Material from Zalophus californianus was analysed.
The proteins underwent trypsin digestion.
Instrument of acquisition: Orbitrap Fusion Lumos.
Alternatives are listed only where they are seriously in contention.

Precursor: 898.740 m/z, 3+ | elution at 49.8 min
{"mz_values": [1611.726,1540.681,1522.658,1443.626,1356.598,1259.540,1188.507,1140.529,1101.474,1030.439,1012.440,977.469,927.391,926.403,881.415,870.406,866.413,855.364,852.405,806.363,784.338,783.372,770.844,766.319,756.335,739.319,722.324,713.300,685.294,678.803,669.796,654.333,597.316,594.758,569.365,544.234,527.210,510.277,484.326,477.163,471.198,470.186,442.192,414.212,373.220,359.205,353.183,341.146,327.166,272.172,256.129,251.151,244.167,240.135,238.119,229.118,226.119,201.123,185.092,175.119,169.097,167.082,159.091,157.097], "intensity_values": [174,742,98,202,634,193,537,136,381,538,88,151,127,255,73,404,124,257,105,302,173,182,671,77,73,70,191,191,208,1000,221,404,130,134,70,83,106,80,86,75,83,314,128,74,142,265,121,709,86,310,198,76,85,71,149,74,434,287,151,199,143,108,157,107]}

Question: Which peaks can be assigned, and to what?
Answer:
175.119 y1 +R
272.172 y2 +P
373.220 y3 +T
510.277 y4 +H
597.316 y5 +S
654.333 y6 +G
783.372 y7 +E
870.406 y8 +S
1030.439 y9 +C(cam)
1101.474 y10 +A
1188.507 y11 +S
594.758 y11++
1259.540 y12 +A
1356.598 y13 +P
678.803 y13++
1443.626 y14 +S
722.324 y14++
1540.681 y15 +P
770.844 y15++
1611.726 y16 +A
806.363 y16++
229.118 b2 +DL
1012.440 b9
669.796 y13-H2O++
1522.658 y15-H2O
201.123 a2
157.097 int PS-CO
167.082 int PS-H2O
169.097 int AP
185.092 int PS
226.119 int PQ
238.119 int APS-H2O
240.135 int AAP
256.129 int APS
327.166 int AAPS
341.146 int PQD
353.183 int APSP
470.186 int PQDE
527.210 int PQDEG
159.091 Imm-W

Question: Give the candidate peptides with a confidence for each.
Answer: DLPQDEGWAAAPSPASAC(cam)SEGSHTPR
ID confidence: 99%

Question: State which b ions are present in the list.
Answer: b2 and b9.

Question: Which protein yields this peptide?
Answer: Cdc42 effector protein 4 (CDC42EP4, A0A6J2AYU6), residues 281 to 306.